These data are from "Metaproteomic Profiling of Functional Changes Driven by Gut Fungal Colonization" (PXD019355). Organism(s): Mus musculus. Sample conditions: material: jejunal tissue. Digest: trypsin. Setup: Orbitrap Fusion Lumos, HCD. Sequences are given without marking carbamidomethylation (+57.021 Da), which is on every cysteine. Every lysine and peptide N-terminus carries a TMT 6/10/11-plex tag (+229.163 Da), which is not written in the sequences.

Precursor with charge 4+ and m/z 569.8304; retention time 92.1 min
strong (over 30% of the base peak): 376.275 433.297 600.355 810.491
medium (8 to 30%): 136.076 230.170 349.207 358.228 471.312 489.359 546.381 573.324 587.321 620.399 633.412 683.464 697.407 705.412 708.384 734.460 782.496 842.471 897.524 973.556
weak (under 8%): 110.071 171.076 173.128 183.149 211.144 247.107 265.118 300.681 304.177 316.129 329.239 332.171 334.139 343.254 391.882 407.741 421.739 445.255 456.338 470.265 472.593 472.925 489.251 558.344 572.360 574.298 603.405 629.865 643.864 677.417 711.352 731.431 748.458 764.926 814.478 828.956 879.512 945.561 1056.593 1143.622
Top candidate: VTQFHPPHIEIQMLK
Match confidence: 99%
Precursor mass error: +0.4 ppm
Cleavages seen: 12 of 14
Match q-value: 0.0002
Source protein: Beta-2-microglobulin (B2m, P01887)
Position in protein: 47-61
Species: Mus musculus
Measured neutral mass: 2275.292 Da
Residues the ladder does not order: T2-Q3, P7-H8
Explained peaks:
Imm-H: 110.071
cleaved tag: 230.170
b1: 329.239
internal HPP: 332.171
y1: 376.275
b8³⁺: 391.882
b5²⁺: 421.739
internal PPHI: 445.255
b6²⁺: 470.265
b10³⁺: 472.593
b10³⁺ 13C: 472.925
y2: 489.359
b3: 558.344
internal PPHIE: 574.298
b8²⁺: 587.321
y3: 620.399
b9²⁺: 643.864
a4: 677.417
b4: 705.412
b10²⁺: 708.384
y4-NH3: 731.431
y4: 748.458
b11²⁺: 764.926
a5: 814.478
b12²⁺: 828.956
b5: 842.471
y6-NH3: 973.556